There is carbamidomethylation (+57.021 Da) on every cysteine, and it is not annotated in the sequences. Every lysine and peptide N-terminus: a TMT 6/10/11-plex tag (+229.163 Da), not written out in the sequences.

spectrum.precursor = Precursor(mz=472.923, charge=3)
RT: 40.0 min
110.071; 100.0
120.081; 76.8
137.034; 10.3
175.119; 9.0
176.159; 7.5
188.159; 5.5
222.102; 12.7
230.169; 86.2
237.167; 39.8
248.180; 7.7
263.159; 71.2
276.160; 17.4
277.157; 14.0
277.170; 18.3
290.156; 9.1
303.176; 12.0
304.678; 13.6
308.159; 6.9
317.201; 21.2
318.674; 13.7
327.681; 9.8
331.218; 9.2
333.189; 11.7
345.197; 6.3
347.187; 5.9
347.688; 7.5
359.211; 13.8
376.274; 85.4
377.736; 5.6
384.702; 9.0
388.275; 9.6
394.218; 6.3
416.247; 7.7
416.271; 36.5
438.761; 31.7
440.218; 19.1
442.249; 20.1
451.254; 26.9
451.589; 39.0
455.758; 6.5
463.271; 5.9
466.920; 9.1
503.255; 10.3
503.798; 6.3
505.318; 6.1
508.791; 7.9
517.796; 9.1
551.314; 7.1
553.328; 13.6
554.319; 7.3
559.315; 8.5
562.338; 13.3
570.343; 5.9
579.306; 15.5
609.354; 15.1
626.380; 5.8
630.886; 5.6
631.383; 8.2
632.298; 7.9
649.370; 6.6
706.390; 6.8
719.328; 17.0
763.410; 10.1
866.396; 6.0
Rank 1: WHTGGSGEK
Estimated probability: 0.99
Monoisotopic mass: 1415.7563 Da
Matched intensity: 34%
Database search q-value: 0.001
Protein: RAS protein activator like-3 (Rasal3, Q8C2K5)
Organism: Mus musculus
Observed mass: 1415.747 Da
Order not fixed by the main ion series: none
Explained peaks:
110.071 → imm(H)
230.169 → whole tag
376.274 → y1
277.157 → b2^2+
318.674 → b3-H2O^2+
562.338 → y3
763.410 → y6
327.681 → b3^2+
466.920 → precursor-H2O^3+
384.702 → b5^2+
416.247 → b1
706.390 → y5
649.370 → y4
505.318 → y2
347.187 → b4-H2O^2+

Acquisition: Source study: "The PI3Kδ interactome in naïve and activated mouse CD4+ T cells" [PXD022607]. The sample was prepared from Mus musculus. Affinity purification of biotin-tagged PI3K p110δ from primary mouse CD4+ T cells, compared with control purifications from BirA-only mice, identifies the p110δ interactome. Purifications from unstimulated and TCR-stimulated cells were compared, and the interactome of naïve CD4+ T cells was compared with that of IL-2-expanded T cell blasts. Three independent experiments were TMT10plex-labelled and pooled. Experimental condition: material: CD4+ T cell blasts; extract: streptavidin affinity purification; mixed: p110δ-AviTag vs control pull-down, unstimulated vs TCR-stimulated. The peptides result from digestion with trypsin. Instrument and fragmentation method: Q Exactive Plus, HCD.